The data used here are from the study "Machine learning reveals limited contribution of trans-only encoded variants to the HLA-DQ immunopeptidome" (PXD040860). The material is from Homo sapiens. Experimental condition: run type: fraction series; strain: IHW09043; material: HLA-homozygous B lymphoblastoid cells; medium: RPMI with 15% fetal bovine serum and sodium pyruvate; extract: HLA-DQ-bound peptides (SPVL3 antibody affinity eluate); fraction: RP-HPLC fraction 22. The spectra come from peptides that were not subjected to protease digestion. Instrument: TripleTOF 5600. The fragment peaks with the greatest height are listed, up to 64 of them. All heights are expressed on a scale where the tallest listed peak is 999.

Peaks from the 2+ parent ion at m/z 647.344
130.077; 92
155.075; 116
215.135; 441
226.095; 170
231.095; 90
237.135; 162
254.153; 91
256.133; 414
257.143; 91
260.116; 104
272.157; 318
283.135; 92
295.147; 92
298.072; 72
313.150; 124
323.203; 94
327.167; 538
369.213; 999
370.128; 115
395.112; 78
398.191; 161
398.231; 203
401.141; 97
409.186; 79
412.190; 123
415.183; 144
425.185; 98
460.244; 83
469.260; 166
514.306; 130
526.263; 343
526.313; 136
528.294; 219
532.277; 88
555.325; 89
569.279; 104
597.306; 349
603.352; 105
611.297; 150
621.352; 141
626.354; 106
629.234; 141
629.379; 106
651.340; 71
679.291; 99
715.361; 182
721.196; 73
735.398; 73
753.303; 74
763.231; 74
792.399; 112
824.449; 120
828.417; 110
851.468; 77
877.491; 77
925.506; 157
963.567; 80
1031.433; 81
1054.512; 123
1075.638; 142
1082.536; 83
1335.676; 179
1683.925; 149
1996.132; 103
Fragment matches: y2 +PV = 215.135, y3 +G = 272.157, y4 +P = 369.213, y7 +SGL = 626.354, b3 +(ac)-AAA = 256.133, b4 +A = 327.167, b7 +AAG = 526.263, b8 +A = 597.306
Interpretation: (ac)-AAAAAAGAASGLPGPV (prob. 99%)
Mods: acetylation on the N-terminus
Formula: C56H92N16O19
Monoisotopic mass: 1292.6725 Da
Explained intensity: 35%
Cleavages seen: 8 of 15
Protein match: Importin-9 (IPO9, Q96P70)
Residues: 2-17
Species: Homo sapiens
Precursor neutral mass: 1292.673 Da
Order not shown by the fragments: A1-A3, A5-G7, S10-L12, P15-V16